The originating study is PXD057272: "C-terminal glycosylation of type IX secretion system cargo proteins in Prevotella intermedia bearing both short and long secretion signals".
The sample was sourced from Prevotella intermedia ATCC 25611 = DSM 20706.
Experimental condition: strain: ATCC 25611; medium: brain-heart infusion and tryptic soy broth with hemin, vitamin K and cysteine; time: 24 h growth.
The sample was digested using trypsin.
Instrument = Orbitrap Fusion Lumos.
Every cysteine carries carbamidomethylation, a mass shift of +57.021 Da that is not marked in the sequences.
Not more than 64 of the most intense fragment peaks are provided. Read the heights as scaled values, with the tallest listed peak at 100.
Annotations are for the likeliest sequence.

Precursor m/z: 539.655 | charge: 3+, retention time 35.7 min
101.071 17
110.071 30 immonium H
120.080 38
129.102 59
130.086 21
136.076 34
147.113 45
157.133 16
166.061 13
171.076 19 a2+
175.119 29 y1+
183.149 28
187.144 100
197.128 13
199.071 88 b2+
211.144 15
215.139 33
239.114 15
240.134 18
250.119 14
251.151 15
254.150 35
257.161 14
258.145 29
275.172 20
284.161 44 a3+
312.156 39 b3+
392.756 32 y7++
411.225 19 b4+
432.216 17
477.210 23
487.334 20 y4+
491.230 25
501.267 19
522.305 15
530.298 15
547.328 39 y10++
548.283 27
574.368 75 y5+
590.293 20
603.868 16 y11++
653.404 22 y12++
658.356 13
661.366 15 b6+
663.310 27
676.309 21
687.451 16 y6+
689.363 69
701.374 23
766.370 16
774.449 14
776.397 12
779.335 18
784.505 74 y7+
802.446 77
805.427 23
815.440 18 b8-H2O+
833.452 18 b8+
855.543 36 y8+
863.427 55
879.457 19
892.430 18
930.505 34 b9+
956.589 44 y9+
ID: (+26)-DGIVIHTAPISALKR (favoured, 80%)